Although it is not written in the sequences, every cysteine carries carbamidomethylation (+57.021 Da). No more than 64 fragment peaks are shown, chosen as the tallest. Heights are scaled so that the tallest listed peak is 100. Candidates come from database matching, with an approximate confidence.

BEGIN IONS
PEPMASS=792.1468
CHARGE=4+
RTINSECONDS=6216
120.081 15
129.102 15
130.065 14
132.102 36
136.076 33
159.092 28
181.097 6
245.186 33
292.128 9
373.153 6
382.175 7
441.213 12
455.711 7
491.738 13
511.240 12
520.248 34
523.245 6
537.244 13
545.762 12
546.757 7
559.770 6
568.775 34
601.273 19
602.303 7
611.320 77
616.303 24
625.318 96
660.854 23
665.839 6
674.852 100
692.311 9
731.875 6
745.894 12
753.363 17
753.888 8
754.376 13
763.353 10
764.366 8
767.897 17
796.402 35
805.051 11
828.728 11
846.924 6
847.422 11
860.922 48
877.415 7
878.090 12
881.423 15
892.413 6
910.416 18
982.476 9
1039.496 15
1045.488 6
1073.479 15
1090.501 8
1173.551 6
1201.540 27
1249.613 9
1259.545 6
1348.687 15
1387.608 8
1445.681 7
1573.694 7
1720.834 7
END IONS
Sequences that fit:
1. SGTRVDHQTGPIVWGEPGTNGQHAFYQLI (confidence 99%)
Molecular formula: C141H209N41O43
Calculated monoisotopic mass: 3164.5428 Da
Mass error: +4.8 ppm
Intensity explained: 62%
Cleavages seen: 14 of 28
Protein: Glucose-6-phosphate isomerase (GPI, P06744)
Position in protein: 367-395
Taxon: Homo sapiens
Neutral mass: 3164.558 Da
Explained peaks:
132.102  y1 +I
245.186  y2 +L
616.303  b6
753.363  b7 +H
881.423  b8 +Q
441.213  b8 2+
982.476  b9 +T
491.738  b9 2+
1039.496  b10 +G
520.248  b10 2+
568.775  b11 2+ +P
1249.613  b12 +I
625.318  b12 2+
1348.687  b13 +V
674.852  b13 2+
767.897  b14 2+ +W
796.402  b15 2+ +G
1720.834  b16 +E
860.922  b16 2+
877.415  b25 3+
511.240  b10-H2O 2+
559.770  b11-H2O 2+
665.839  b13-H2O 2+
292.128  int YQ
373.153  int WGE
382.175  int AFY
120.081  immonium F
136.076  immonium Y
159.092  immonium W

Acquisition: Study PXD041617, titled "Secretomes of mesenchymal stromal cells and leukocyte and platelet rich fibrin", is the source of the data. This sample is of Homo sapiens origin. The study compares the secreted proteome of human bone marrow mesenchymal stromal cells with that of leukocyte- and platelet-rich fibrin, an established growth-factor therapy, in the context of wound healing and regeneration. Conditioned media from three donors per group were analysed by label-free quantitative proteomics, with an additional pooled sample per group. Conditions of this sample: material: L-PRF conditioned medium; extract: conditioned medium, 3 kDa ultrafiltration. The protein sample was treated with trypsin for digestion. For these measurements the instrument was LTQ Orbitrap Elite and fragmentation was done by HCD.